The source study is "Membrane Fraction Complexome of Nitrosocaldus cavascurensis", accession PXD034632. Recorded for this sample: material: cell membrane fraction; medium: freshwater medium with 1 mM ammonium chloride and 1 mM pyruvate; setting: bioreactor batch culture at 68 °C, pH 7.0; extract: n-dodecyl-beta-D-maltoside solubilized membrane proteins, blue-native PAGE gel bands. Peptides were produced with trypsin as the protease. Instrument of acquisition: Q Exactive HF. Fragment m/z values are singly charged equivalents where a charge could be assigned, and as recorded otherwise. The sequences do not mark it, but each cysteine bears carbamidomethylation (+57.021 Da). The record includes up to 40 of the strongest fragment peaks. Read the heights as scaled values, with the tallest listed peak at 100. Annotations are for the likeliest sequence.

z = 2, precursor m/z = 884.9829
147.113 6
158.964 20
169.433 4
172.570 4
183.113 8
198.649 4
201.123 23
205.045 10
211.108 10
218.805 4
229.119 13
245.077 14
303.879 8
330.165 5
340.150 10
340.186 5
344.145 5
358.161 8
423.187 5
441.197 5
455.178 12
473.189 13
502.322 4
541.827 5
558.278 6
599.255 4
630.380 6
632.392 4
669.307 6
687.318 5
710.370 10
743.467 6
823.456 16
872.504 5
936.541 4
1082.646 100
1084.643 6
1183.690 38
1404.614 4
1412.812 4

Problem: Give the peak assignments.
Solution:
- y1 +K, 147.11
- y4 +ELL, 502.32
- y5 +Q, 630.38
- y6 +I, 743.47
- y7 +E, 872.50
- y9 +PL, 1082.65
- y9²⁺, 541.83
- y10 +T, 1183.69
- b2 +EV, 229.12
- b3 +E, 358.16
- b4 +D, 473.19
- b6 +LT, 687.32
- b2-H2O, 211.11
- b3-H2O, 340.15
- b4-H2O, 455.18
- b6-H2O, 669.31
- a2, 201.12
- a3, 330.17
- int. ED, 245.08
- int. PLE, 340.19
- int. VED, 344.15
- int. PLEIQE, 710.37

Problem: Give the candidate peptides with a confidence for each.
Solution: EVEDLTPLEIQELLK
Confidence: 99%

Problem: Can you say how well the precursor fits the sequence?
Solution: That is an error of +0.4 ppm, since the calculated m/z is 884.9826.

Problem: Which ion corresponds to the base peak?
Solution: The ion y9 gives the peak at m/z 1082.646; it corresponds to the last 9 residues (PLEIQELLK), charge 1+.

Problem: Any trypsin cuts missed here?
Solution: None were missed.

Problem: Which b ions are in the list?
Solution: b2, b3, b4 and b6.